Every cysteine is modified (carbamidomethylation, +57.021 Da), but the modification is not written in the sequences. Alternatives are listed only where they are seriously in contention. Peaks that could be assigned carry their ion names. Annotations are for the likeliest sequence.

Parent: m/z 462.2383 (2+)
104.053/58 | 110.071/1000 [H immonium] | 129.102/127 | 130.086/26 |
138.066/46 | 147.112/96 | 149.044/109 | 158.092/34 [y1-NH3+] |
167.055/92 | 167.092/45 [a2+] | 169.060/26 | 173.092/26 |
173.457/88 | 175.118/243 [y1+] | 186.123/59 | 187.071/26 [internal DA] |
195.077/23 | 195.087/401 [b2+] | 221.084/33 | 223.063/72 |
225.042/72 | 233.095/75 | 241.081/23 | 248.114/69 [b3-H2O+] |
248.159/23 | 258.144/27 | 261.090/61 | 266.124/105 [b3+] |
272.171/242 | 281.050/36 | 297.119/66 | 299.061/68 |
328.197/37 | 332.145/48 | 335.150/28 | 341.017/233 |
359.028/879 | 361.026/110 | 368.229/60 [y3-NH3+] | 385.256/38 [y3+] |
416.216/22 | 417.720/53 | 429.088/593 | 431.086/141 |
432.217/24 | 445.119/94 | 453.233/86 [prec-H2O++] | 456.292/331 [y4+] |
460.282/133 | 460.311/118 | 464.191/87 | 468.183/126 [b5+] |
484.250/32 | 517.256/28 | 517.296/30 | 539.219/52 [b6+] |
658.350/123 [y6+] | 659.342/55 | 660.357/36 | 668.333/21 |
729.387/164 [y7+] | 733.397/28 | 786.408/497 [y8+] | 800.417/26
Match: HGASDAPLR (99%)
Mods: none | Calculated monoisotopic mass: 922.4621 Da | Precursor error: -0.0 ppm | Matched intensity: 43% | Backbone bonds with an ion: 6 of 8 | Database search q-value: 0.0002 | Source protein: Aminopeptidase N (pepN, P04825) | Measured neutral mass: 922.462 Da | Residues whose order the peaks leave open: S4-D5, P7-L8

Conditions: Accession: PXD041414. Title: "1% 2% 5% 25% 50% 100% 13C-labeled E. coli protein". Sample from Escherichia coli. Escherichia coli was grown in M9 medium with glucose at several 13C atom abundances (natural abundance up to 99%) to provide partially labelled proteomes for developing and testing Aerith, a software tool that simulates and visualises isotopic envelopes of labelled peptides and metabolites. A few 50% runs were re-acquired with different precursor isolation windows. E. coli grown in M9 with 12C/13C glucose mixes; TCA-acetone protein extraction, FASP trypsin digestion; UltiMate 3000 nanoLC with Orbitrap Fusion Tribrid, data-dependent acquisition. Sample details: material: cells; medium: M9 minimal medium with glucose; extract: TCA-acetone protein extract, FASP tryptic digest; treatment: 13C-glucose labelling; dose: 5% 13C atom abundance. Protein cleavage by trypsin. The fragmentation method was HCD, and the measurements were made on Orbitrap Fusion.